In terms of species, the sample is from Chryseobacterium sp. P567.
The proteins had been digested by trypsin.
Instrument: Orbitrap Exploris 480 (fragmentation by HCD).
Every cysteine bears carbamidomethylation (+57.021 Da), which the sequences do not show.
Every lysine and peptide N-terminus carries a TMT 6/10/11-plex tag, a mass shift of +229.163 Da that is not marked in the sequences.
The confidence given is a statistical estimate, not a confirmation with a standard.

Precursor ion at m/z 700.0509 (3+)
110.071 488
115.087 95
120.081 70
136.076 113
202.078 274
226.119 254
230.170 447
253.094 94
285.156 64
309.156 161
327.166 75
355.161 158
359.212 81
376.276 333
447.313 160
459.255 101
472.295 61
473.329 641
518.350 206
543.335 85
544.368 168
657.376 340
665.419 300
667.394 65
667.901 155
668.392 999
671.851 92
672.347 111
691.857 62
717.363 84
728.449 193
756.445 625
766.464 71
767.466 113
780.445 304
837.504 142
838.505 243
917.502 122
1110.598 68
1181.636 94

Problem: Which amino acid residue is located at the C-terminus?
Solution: Lysine [K].

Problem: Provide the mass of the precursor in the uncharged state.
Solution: First m/z − 1.00728, then × 3: 2097.131 Da.

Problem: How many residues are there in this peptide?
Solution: Length: 16 residues.

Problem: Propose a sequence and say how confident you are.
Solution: ELAGGVPQEAHDFAAK 0.99

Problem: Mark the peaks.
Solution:
immonium H: 110.071
immonium F: 120.081
int PQ: 226.119
intact tag: 230.170
int HD: 253.094
int AGGV: 285.156
int PQE: 355.161
b1: 359.212
y1: 376.276
y2: 447.313
y6²⁺: 459.255
b2: 472.295
y3: 518.350
b3: 543.335
b5: 657.376
y4: 665.419
y10²⁺: 671.851
y10²⁺ iso1: 672.347
b12²⁺: 717.363
a6: 728.449
b6: 756.445
y5: 780.445
y6: 917.502
b9: 1110.598
b10: 1181.636

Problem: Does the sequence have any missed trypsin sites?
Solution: No, none.